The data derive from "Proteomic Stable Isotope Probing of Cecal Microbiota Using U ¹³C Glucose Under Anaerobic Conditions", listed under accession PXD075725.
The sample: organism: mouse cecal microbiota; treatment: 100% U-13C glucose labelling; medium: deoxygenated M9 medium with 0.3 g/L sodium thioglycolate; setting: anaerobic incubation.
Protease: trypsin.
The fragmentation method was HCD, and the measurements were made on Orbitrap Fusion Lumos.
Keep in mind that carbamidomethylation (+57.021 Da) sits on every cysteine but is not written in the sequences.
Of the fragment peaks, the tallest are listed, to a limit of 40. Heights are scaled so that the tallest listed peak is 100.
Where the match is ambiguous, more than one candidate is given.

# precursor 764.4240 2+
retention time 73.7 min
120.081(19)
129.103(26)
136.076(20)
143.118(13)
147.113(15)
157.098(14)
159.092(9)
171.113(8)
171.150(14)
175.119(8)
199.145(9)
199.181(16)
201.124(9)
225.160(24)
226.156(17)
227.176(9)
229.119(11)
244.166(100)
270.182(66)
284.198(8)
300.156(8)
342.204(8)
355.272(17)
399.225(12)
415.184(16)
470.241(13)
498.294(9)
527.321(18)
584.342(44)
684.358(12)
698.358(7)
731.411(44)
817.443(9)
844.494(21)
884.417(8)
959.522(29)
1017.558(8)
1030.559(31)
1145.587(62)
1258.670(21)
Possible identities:
- VGLLDADIFGPSVPK: 0.99
PTMs: none
Formula: C71H114N16O21
Calculated monoisotopic mass: 1526.8344 Da
Explained intensity: 82%
Bond coverage: 11 of 14
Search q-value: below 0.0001
Measured neutral mass: 1526.833 Da
Residues whose order the peaks leave open: V1-G2, P11-V13
Peaks accounted for: imm F (120.081), a2 (129.103), internal GL-CO (143.118), y1 (147.113), b2 (157.098), internal GL (171.113), internal LL-CO (199.181), internal LD-CO (201.124), y2-H2O (226.156), internal LL (227.176), internal LD (229.119), y2 (244.166), b3 (270.182), internal GLL (284.198), internal LDA (300.156), internal LLD (342.204), internal GLLD (399.225), internal LDAD (415.184), b5 (498.294), y5 (527.321), y6 (584.342), b7 (684.358), y7 (731.411), y8 (844.494), y9 (959.522), y10 (1030.559), y11 (1145.587), y12 (1258.670)